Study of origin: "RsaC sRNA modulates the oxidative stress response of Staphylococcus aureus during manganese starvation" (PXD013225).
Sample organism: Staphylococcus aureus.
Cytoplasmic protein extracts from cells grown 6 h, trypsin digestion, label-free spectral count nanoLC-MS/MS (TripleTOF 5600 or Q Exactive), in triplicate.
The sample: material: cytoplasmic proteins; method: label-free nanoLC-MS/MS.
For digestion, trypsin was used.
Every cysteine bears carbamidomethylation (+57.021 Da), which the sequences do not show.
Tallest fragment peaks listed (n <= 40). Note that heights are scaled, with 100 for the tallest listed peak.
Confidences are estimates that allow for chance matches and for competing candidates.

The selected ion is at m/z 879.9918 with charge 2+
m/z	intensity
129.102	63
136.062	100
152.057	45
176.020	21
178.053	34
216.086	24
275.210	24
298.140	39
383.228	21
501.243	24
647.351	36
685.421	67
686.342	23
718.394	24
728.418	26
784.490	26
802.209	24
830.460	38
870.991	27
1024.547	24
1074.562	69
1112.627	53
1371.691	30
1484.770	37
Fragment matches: 275.210: y2, 685.421: y6, 784.490: y7, 1112.627: y10, 728.418: y14^2, 830.460: y16^2, 647.351: b7, 718.394: b8, 1074.562: b11, 1371.691: b14, 686.342: b14^2, 1484.770: b15, 1024.547: y9-NH3, 501.243: b6-H2O, 129.102: a2, 870.991: parent-H2O^2, 298.140: int PEA
Assignment: VGFGTGKAQEVPEAIKK
Estimated probability: 99%
PTMs: none; Intensity explained: 70%; Backbone bonds with an ion: 8 of 16; Protein match: Small ribosomal subunit protein uS5 (rpsE, P66578); Location: 46-62; Observed mass: 1757.969 Da